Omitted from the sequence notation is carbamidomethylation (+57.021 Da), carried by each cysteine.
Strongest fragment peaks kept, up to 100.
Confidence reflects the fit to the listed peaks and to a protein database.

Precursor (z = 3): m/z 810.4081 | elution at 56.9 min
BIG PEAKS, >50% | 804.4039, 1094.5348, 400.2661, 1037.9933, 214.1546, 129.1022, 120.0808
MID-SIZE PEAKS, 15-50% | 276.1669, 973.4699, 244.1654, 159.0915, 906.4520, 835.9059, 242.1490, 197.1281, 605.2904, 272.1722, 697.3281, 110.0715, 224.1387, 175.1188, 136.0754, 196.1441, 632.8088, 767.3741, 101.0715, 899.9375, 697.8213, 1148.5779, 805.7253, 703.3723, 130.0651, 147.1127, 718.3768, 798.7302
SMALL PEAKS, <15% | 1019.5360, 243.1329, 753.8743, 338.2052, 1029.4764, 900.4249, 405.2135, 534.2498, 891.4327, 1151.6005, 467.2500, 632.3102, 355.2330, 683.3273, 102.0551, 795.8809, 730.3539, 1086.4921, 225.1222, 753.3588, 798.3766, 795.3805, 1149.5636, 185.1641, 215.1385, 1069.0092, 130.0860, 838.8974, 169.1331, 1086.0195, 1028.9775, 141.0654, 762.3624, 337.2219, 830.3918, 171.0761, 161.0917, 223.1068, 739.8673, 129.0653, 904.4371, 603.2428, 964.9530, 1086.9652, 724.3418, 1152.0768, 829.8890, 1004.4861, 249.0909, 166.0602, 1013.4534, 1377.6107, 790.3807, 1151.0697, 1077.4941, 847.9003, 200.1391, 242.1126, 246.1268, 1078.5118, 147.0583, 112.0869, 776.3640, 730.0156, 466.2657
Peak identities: parent-H2O^3 (804.40), y18^2 (1094.53), y17^2 (1037.99), a2 (214.15), immonium F (120.08), y2 (276.17), y16^2 (973.47), y8 (906.45), y14^2 (835.91), b2 (242.15), internal LT-H2O (197.13), y5 (605.29), b11-NH3^2 (697.33), immonium H (110.07), b2-H2O (224.14), y1 (175.12), b10-NH3^2 (632.81), y13^2 (767.37), a1 (101.07), y15^2 (899.94), y10 (1148.58), y6 (718.38), y9 (1019.54), internal IE (243.13), b12-NH3^2 (753.87), b3-NH3 (338.21), y17-NH3^2 (1029.48), y3 (405.21), y4 (534.25), y15-NH3^2 (891.43), b4-NH3 (467.25), y11^2 (632.31), b3 (355.23), immonium E (102.06), b2-NH3 (225.12), internal LT (215.14), b18-NH3^2 (1069.01), y18-NH3^2 (1086.02), y17-H2O^2 (1028.98), b3-H2O (337.22), y16-NH3^2 (964.95), b17-NH3^2 (1004.49), y19^2 (1151.07), b14-NH3^2 (847.90), immonium R-NH3 (112.09), b4-H2O (466.27)
What it could be: {"QLIEFQHRNDELTSLAEETR": "99%"}
PTMs: none; Share of listed intensity explained: 60%; Backbone bonds with an ion: 17 of 19; Protein's organism: Homo sapiens; Neutral mass: 2428.202 Da

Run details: The sample derives from Homo sapiens. Sample details: material: ejaculated spermatozoa. Proteolysis was carried out with trypsin. Fragment ions were generated by HCD.